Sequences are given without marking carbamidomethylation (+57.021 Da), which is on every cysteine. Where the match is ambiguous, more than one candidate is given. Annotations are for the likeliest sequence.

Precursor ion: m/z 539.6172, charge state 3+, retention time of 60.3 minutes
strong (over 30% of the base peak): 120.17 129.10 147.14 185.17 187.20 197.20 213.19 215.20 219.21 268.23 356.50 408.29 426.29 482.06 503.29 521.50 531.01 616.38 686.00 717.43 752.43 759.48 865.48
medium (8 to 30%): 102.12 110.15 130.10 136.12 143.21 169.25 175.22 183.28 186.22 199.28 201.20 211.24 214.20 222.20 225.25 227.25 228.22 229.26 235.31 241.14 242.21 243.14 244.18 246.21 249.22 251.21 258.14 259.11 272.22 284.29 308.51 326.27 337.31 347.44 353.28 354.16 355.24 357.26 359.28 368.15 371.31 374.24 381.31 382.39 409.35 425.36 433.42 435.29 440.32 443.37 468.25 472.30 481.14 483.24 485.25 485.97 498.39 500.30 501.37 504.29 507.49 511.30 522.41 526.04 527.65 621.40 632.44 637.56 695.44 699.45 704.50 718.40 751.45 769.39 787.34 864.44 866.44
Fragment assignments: 147.14 y1 +K; 246.21 y2 +V; 374.24 y3 +Q; 503.29 y4 +E; 616.38 y5 +I; 717.43 y6 +T; 371.31 b3 +QIE; 500.30 b4 +E; 787.34 b7 +ETG; 501.37 b9^2 +LT; 129.10 y1-H2O; 504.29 y4+i; 718.40 y6+i
Sequences that fit: {"QIEEETGLTIEQVK": 0.99}
Modified residues: none | Elemental formula: C69H117N17O27 | Precursor error: -0.4 ppm | Intensity explained: 19% | Measured neutral mass: 1615.830 Da

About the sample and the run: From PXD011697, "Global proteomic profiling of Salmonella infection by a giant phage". Sample from Salmonella phage SPN3US. Conditions of this sample: material: cells; medium: M9CA medium with glucose. Digested with trypsin. The data come from Orbitrap Fusion Lumos. Fragment m/z values are accurate only to about 0.5.